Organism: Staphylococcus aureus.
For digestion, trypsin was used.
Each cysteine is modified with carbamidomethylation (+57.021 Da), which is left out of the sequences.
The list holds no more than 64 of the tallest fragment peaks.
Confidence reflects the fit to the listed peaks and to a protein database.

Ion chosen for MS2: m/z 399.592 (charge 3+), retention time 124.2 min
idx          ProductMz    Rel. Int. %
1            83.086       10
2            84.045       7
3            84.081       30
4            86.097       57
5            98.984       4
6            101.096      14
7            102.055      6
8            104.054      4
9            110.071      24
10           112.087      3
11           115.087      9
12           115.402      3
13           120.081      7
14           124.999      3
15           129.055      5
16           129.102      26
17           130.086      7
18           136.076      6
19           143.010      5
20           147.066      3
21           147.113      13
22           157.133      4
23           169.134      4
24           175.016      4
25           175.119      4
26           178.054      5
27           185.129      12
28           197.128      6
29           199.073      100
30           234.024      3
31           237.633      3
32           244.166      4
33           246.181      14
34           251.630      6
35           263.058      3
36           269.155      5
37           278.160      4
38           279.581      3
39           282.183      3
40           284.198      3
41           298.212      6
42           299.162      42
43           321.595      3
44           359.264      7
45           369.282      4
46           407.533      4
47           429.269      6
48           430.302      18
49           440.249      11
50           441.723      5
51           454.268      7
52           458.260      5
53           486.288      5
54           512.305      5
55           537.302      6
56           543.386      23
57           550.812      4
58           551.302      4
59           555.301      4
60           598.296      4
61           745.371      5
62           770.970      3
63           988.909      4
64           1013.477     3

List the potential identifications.
1. EKLSPVLALVK | confident

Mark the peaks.
84.045 is E-H2O immonium, 84.081 is K-NH3 immonium, 86.097 is L/I immonium, 102.055 is a1, 129.102 is y1-H2O, 130.086 is y1-NH3, 147.113 is y1, 246.181 is y2, 269.155 is b5-H2O(2+), 278.160 is b5(2+), 284.198 is internal VLA, 298.212 is internal LAL, 359.264 is y3, 430.302 is y4, 440.249 is b4-H2O, 458.260 is b4, 537.302 is b5-H2O, 543.386 is y5

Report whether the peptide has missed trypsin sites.
1, located after K2.